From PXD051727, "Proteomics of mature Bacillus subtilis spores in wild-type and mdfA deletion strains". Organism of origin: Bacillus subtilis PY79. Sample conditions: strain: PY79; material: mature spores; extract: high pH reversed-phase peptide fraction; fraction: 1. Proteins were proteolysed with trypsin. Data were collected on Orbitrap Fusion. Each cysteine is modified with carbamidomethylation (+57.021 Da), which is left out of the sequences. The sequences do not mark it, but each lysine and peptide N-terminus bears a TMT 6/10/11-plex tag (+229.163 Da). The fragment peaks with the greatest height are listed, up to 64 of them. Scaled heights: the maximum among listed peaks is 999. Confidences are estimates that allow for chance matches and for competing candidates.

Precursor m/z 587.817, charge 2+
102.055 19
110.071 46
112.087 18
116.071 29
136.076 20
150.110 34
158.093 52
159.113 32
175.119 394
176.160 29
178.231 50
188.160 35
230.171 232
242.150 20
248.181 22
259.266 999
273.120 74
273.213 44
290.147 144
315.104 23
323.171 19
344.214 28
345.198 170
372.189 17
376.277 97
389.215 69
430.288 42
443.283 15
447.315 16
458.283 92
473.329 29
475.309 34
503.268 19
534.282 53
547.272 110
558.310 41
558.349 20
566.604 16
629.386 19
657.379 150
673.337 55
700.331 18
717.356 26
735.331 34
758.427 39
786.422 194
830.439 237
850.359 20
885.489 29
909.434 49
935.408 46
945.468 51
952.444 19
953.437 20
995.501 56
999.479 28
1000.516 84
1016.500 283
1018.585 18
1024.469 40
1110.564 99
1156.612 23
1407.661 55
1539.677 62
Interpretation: DIQAEVDR
Certainty: almost certain, 99%
Lower-ranked matches: n/a
Modifications: only the fixed ones
Intensity explained: 43%
Bonds covered: 6 of 7
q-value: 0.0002
Order taken from the database: Q3-A4
Annotated peaks:
102.055  imm. E
112.087  imm. R-17
158.093  y_1-17
175.119  y_1
230.171  whole tag
273.120  y_2-17
290.147  y_2
345.198  b_1
372.189  y_3-17
389.215  y_3
430.288  a_2
458.283  b_2
558.349  a_3
629.386  a_4
657.379  b_4
700.331  y_6-17
717.356  y_6
758.427  a_5
786.422  b_5
830.439  y_7
885.489  b_6
1000.516  b_7